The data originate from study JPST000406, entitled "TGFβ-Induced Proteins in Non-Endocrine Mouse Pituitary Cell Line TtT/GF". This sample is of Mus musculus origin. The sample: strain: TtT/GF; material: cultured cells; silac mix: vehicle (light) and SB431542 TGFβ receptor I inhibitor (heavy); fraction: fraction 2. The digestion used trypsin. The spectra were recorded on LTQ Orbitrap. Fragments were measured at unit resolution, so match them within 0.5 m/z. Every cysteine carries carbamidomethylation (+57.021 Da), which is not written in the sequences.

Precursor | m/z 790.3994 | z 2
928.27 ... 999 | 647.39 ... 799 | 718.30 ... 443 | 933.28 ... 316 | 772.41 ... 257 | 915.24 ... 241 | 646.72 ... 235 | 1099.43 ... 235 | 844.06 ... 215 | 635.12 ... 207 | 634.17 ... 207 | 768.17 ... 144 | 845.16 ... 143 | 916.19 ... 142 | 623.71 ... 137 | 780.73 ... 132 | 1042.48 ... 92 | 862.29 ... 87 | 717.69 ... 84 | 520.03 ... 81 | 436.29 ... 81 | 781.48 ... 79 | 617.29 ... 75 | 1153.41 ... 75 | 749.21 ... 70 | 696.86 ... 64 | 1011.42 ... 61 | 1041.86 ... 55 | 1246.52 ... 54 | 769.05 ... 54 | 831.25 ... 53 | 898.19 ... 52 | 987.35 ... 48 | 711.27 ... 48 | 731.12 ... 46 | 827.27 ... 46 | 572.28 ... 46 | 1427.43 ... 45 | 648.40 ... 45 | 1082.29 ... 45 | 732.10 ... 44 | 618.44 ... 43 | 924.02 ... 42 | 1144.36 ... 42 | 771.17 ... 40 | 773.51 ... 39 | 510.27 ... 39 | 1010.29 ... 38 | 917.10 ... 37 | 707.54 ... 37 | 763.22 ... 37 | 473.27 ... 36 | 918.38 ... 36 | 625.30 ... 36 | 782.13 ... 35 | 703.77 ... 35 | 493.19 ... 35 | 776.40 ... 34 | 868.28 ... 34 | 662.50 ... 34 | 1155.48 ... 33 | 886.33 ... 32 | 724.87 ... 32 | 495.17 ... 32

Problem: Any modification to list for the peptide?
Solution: Yes, it bears a heavy SILAC label on K15.

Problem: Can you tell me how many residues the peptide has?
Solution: 15 amino acid residues.

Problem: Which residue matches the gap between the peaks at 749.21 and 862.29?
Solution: Observed difference: 113.08. Matching residue: leucine or isoleucine (L/I). Residue mass: 113.08.

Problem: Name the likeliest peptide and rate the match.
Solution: EGFFGNPLAPNPADK[Label:13C(6)], secure

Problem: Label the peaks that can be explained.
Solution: 436.29 y4, 510.27 a5, 520.03 b5-H2O, 623.71 y12++, 634.17 b6-H2O, 635.12 b6-NH3, 647.39 y6, 648.40 y6 13C, 718.30 y7, 731.12 b7-H2O, 749.21 b7, 831.25 y8, 862.29 b8, 915.24 b9-H2O, 916.19 b9-H2O 13C, 928.27 y9, 933.28 b9, 1042.48 y10, 1099.43 y11, 1144.36 b11, 1246.52 y12, 1427.43 b14